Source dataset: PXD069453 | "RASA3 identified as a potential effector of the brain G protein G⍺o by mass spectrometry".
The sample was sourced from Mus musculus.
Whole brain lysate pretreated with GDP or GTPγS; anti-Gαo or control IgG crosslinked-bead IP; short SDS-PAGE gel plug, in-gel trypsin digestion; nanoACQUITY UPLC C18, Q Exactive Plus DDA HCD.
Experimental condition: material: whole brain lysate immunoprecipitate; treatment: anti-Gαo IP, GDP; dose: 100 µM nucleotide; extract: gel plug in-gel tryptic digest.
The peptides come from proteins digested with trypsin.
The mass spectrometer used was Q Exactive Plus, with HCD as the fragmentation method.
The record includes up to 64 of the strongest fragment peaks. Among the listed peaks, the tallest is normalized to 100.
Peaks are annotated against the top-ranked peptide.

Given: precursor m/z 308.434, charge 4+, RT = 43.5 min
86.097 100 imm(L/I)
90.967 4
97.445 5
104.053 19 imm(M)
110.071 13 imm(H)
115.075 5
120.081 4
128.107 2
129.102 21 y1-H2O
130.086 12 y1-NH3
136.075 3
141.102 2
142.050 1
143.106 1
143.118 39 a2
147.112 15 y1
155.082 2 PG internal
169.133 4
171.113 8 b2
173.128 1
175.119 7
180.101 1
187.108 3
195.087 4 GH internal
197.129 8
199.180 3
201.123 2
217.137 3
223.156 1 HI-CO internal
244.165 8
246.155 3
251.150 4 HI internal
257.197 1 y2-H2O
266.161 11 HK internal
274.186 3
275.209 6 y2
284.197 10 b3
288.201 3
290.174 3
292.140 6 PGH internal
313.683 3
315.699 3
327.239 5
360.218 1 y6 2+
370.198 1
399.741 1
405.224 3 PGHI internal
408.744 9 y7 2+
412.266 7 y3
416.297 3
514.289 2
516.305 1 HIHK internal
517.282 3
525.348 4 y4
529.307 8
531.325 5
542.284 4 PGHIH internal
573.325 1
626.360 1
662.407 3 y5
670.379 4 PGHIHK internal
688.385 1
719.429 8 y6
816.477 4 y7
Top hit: IGIMPGHIHKK, probability 99%
Chemical formula: C56H95N17O12S
Theoretical neutral mass: 1229.7067 Da
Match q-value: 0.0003
Taxon: Mus musculus
Stretches of unproven order: I1-G2